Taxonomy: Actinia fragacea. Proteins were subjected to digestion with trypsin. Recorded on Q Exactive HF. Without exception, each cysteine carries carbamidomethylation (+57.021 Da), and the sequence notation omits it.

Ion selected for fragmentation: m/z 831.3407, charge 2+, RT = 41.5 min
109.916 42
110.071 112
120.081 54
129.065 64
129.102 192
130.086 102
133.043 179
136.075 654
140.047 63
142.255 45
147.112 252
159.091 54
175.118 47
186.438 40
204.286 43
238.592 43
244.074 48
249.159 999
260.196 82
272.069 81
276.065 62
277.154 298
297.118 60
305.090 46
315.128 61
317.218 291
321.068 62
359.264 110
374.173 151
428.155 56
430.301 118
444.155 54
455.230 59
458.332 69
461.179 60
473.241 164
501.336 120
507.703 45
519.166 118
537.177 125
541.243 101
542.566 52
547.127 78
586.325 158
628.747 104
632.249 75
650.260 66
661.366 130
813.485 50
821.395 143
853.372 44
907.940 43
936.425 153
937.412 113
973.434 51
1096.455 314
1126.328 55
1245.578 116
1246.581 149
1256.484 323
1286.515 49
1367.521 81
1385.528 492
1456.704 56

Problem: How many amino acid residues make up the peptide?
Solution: The peptide has 13 residues.

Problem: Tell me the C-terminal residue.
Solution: Lysine, i.e. K.

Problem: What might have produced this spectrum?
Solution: YIECCDCCALGIK (very high)

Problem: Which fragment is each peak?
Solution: a(2) = 249.159, Imm-Y = 136.075, y(11) = 1385.528, y(10) = 1256.484, y(9) = 1096.455, b(2) = 277.154, y(3) = 317.218, y(1) = 147.112, y(1)-H2O = 129.102, Imm-C(cam) = 133.043, y(8) = 936.425, y(7) = 821.395, y(6) = 661.366, y(5) = 501.336, y(4) = 430.301, y(10)++ = 628.747, y(1)-NH3 = 130.086, y(2) = 260.196, y(11)-H2O = 1367.521, internal CC = 321.068, internal CD = 276.065